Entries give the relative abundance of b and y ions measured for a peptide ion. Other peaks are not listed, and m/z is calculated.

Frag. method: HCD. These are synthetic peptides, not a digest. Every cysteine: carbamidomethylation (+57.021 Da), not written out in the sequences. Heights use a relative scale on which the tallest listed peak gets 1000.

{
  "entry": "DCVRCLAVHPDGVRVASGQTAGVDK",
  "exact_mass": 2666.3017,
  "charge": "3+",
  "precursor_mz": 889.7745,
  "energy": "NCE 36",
  "peak_list": {"147.113": [479, "y1"],"262.140": [1000, "y2"],"276.065": [125, "b2"],"361.208": [146, "y3"],"418.230": [417, "y4"],"438.197": [42, "b7++"],"489.267": [167, "y5"],"531.234": [83, "b4"],"556.260": [167, "b9++"],"590.314": [83, "y6"],"662.300": [83, "b11++"],"672.865": [542, "y14++"],"718.373": [62, "y7"],"730.379": [21, "y15++"],"775.394": [42, "y8"],"778.905": [146, "y16++"],"818.396": [62, "b14++"],"847.434": [83, "y17++"],"862.427": [42, "y9"],"875.386": [188, "b7"],"932.487": [21, "y19++"],"933.464": [83, "y10"],"974.455": [417, "b8"],"975.475": [292, "b18++"],"1032.532": [42, "y11"],"1039.505": [104, "b19++"],"1090.028": [62, "b20++"],"1111.514": [250, "b9"],"1125.547": [62, "b21++"],"1154.058": [167, "b22++"],"1196.629": [62, "y23++"],"1203.592": [42, "b23++"],"1261.105": [62, "b24++"],"1323.593": [208, "b11"],"1556.803": [42, "y16"]}
}

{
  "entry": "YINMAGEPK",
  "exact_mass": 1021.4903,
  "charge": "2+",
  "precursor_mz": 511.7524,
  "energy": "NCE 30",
  "peak_list": {"147.113": [100, "y1"],"244.166": [400, "y2"],"277.155": [180, "b2"],"391.198": [120, "b3"],"430.230": [120, "y4"],"501.267": [210, "y5"],"632.307": [160, "y6"],"746.350": [1000, "y7"],"859.434": [140, "y8"]}
}

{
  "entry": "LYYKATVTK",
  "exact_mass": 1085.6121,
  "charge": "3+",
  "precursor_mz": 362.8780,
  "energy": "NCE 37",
  "peak_list": {"147.113": [590, "y1"],"248.160": [1000, "y2"],"277.155": [30, "b2"],"324.208": [20, "y6++"],"347.229": [250, "y3"],"448.277": [250, "y4"],"519.314": [620, "y5"],"647.409": [350, "y6"],"810.472": [90, "y7"]}
}

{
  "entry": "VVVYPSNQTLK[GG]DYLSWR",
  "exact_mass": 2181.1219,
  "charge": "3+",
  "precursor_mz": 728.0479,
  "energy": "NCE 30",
  "peak_list": {"175.119": [70, "y1"],"199.144": [650, "b2"],"298.213": [240, "b3"],"361.198": [50, "y2"],"448.230": [190, "y3"],"461.276": [10, "b4"],"541.275": [30, "y7++"],"561.314": [90, "y4"],"597.817": [20, "y8++"],"712.370": [20, "y10++"],"724.378": [130, "y5"],"769.392": [50, "y11++"],"812.908": [60, "y12++"],"839.405": [200, "y6"],"861.434": [1000, "y13++"],"942.966": [330, "y14++"],"992.500": [40, "y15++"],"1081.542": [130, "y7"],"1194.627": [70, "y8"],"1295.674": [80, "y9"],"1423.733": [20, "y10"],"1537.776": [10, "y11"],"1624.808": [20, "y12"],"1721.861": [20, "y13"]}
}

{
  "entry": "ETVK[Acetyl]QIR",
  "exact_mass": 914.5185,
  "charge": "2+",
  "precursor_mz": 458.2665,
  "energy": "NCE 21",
  "peak_list": {"175.119": [440, "y1"],"231.098": [110, "b2"],"288.203": [390, "y2"],"293.687": [300, "y4++"],"343.221": [560, "y5++"],"393.745": [90, "y6++"],"416.262": [1000, "y3"],"500.271": [30, "b4"],"586.367": [770, "y4"],"628.330": [10, "b5"],"685.436": [350, "y5"]}
}

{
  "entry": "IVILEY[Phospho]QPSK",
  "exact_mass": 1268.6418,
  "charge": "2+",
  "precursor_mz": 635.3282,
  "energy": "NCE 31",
  "peak_list": {"147.113": [30, "y1"],"213.160": [1000, "b2"],"234.145": [20, "y2"],"326.244": [250, "b3"],"331.198": [300, "y3"],"439.328": [30, "b4"],"459.256": [50, "y4"],"472.710": [130, "y7++"],"529.252": [60, "y8++"],"702.286": [290, "y5"],"831.328": [660, "y6"],"944.412": [940, "y7"],"1057.497": [830, "y8"],"1156.565": [70, "y9"]}
}